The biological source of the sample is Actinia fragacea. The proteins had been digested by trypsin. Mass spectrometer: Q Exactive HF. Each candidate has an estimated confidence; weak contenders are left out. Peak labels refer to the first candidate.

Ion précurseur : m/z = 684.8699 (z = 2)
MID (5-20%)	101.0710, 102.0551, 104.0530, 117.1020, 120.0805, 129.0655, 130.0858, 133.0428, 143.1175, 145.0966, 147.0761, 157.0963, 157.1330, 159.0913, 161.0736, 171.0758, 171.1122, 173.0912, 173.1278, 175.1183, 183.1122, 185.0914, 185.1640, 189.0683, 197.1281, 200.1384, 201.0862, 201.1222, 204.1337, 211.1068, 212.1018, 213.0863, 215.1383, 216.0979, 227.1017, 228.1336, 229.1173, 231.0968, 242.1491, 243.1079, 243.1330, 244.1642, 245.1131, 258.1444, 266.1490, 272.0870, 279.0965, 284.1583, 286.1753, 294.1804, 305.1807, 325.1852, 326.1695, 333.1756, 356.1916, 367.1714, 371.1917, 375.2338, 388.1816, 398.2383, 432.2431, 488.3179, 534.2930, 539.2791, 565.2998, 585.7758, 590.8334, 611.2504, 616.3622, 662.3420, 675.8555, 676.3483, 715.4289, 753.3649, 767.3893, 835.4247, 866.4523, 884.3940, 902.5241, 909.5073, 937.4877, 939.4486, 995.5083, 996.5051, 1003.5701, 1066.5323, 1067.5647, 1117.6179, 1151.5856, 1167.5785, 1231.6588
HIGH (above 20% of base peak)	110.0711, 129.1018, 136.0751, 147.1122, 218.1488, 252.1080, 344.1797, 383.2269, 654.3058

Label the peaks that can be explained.
* 104.0530 = imm M
* 110.0711 = imm H
* 129.1018 = y1-H2O+
* 130.0858 = y1-NH3+
* 147.1122 = y1+
* 161.0736 = a2+
* 189.0683 = b2+
* 200.1384 = y2-H2O+
* 201.1222 = y2-NH3+
* 216.0979 = SAG internal
* 218.1488 = y2+
* 333.1756 = y3+
* 432.2431 = y4+
* 534.2930 = y11++
* 590.8334 = y12++
* 616.3622 = y6+
* 654.3058 = b7+
* 675.8555 = precursor-H2O++
* 676.3483 = precursor-NH3++
* 715.4289 = y7+
* 753.3649 = b8+
* 866.4523 = b9+
* 909.5073 = y9+
* 937.4877 = b10+
* 1151.5856 = b12+

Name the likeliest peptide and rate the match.
1. GMLSAGHVLAVDAK (prob. 99%)

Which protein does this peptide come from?
non-specific protein-tyrosine kinase (LOC116288444, A0A6P8HEN7, Actinia tenebrosa), residues 1083 to 1096.